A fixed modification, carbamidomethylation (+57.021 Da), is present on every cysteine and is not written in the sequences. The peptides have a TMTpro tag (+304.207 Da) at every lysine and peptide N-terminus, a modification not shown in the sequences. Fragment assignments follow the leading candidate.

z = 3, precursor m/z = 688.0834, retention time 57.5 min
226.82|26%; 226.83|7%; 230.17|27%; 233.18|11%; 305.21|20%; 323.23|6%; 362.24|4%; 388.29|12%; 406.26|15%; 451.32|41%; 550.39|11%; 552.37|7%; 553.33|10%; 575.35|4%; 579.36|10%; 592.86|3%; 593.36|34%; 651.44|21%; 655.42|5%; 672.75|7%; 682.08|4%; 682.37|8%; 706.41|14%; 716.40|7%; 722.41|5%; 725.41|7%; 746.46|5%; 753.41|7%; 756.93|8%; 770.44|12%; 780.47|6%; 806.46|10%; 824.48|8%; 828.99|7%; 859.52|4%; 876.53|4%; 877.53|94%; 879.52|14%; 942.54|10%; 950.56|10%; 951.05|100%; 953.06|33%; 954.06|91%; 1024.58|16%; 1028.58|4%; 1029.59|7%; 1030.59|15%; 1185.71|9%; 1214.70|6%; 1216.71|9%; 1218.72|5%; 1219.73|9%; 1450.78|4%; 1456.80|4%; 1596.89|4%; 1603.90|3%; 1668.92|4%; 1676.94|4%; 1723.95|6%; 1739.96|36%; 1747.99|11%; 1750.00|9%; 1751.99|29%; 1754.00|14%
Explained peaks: y1 +K 451.32 | y2 +V 550.39 | y3 +T 651.44 | y5 +PE 877.53 | y6 2+ +K 655.42 | y9 2+ +FT[+27.9949]A 828.99 | b1 +T 406.26 | b2 +F 553.33 | b3 +T[+27.9949] 682.37 | b4 +A 753.41 | b5 +K 1185.71 | b5 2+ 593.36 | b7 2+ +PE 706.41 | b8 2+ +T 756.93 | b9 2+ +V 806.46 | y5-H2O 859.52 | y8-H2O 2+ 746.46 | a4 725.41 | precursor-H2O 3+ 682.08 | whole tag 305.21
Shortlist:
1. TFT[+27.9949]AKPETVK: 90%
Elemental formula: C76[13C]21H159N15[15N]6O26 | Monoisotopic mass: 2061.2292 Da | Explained intensity: 35% | Backbone bonds with an ion: 8 of 9 | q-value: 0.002 | Residues whose order the peaks leave open: P6-E7

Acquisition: Peptides were generated by digestion with trypsin. Data acquired on Orbitrap Fusion Lumos.